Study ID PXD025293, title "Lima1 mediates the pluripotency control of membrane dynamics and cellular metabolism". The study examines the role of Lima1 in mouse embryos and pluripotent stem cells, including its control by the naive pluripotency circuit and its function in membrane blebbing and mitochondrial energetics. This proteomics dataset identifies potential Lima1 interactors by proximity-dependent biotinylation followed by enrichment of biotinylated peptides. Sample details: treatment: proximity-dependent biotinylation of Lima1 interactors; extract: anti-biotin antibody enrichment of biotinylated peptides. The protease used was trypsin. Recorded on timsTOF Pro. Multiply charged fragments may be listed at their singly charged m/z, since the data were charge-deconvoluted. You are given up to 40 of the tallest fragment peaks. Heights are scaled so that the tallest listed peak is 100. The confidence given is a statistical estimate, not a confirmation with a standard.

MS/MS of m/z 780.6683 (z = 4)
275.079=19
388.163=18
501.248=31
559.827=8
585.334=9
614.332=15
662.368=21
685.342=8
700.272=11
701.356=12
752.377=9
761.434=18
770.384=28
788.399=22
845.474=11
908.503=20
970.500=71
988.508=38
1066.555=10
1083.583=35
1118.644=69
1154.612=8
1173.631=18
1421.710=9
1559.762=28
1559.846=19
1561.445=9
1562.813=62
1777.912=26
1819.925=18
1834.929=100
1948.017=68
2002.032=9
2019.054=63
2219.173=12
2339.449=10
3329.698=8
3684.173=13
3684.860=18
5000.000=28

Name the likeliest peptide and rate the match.
C(cam)NLLLSSISIALGNTGC(cam)QVPLFVQIHHK
Probability correct: 0.99
Not ruled out: none in contention

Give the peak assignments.
y16 1834.929
b9-H2O 970.500
y9 1118.644
y17 1948.017
y18 2019.054
y13 1562.813
b9 988.508
b10-H2O 1083.583
b4 501.248
b7-H2O 770.384
y15 1777.912
b7 788.399
y5 662.368
y7 908.503
b2 275.079
y6 761.434
b3 388.163
b5 614.332
b6 701.356
y20 2219.173
y19++ 1066.555
b19 2002.032
PLFVQ internal 585.334
y9++ 559.827
b11-H2O 1154.612

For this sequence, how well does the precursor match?
The theoretical m/z is 780.6678, which gives an error of +0.7 ppm.

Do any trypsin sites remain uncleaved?
No missed sites.

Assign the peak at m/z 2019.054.
Ion: y18. m/z: 2019.054. Corresponds to the last 18 residues (ALGNTGCQVPLFVQIHHK), charge 1+.